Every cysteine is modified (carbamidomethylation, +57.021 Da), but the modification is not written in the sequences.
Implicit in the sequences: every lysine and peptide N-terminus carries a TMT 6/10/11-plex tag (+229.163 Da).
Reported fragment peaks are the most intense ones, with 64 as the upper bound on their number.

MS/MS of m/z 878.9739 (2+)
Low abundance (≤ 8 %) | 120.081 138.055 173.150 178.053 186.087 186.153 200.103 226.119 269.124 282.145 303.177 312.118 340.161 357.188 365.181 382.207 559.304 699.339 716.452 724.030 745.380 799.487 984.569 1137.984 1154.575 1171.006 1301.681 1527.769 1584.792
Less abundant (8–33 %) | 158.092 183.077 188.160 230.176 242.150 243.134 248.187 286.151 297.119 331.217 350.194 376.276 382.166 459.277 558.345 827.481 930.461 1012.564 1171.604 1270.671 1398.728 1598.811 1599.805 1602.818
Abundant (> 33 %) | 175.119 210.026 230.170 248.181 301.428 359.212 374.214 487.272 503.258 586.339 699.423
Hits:
- EQVLQGQLEEAQR: very high, 99%
Molecular formula: C71[13C]4H126N21[15N]O26
Monoisotopic mass: 1755.9318 Da
Precursor error: +0.8 ppm
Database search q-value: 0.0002
Protein: Centrosome-associated protein CEP250 (Cep250, Q60952)
Species: Mus musculus
Order not shown by the fragments: G6-Q7, L8-E9
Annotated peaks: 158.092 [y1-NH3], 175.119 [y1], 186.087 [QG internal], 200.103 [AQ internal], 230.170 [tag ion], 242.150 [LQ internal], 243.134 [LE internal], 286.151 [y2-NH3], 303.177 [y2], 331.217 [a1], 357.188 [y3-NH3], 359.212 [b1], 374.214 [y3], 459.277 [a2], 487.272 [b2], 503.258 [y4], 558.345 [a3], 586.339 [b3], 699.423 [b4], 745.380 [y6], 799.487 [a5], 827.481 [b5], 930.461 [y8], 984.569 [a7], 1012.564 [b7], 1154.575 [y10-NH3], 1171.604 [y10], 1270.671 [y11], 1398.728 [y12]

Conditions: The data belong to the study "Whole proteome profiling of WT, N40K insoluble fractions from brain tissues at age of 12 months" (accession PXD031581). The specimen is from Mus musculus. Conditions of this sample: run type: fraction series; material: hippocampus; time: 12 months of age; extract: RIPA-insoluble fraction (8 M urea, 2% SDS); tmt mix: wild type and N40K transgenic; fraction: 28. The proteins were cleaved with trypsin. Acquisition details: instrument Q Exactive HF, fragmentation HCD.